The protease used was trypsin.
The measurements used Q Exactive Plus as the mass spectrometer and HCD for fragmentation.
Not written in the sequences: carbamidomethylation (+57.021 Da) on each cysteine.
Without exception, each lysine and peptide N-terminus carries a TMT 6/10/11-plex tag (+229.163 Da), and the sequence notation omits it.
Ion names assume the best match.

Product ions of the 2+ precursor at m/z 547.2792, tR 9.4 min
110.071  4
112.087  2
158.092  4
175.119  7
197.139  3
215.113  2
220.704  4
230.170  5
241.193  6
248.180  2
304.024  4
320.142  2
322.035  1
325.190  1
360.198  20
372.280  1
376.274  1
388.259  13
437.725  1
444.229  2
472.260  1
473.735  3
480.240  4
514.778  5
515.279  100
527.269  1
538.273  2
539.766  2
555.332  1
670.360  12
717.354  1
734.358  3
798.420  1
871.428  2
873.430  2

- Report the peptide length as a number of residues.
  The peptide is 7 residues long.

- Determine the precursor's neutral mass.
  The expression (m/z − 1.00728) × 2 evaluates to 1092.544 Da.

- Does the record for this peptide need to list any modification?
  Yes, it has oxidation on M1.

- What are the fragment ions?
  175.119 y_1 +R
360.198 y_3 +QG
717.354 y_6 +LED
734.358 b_4
158.092 y_1-NH3
215.113 y_2-NH3
555.332 b_3-CH4SO
670.360 b_4-CH4SO
798.420 b_5-CH4SO
515.279 prec-CH4SO++
538.273 prec-H2O++
112.087 imm(R-NH3)
230.170 intact tag

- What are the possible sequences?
  M[Oxidation]LEDQGR
Estimated confidence: 98%
Other contenders: none in contention

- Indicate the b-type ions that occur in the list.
  b4.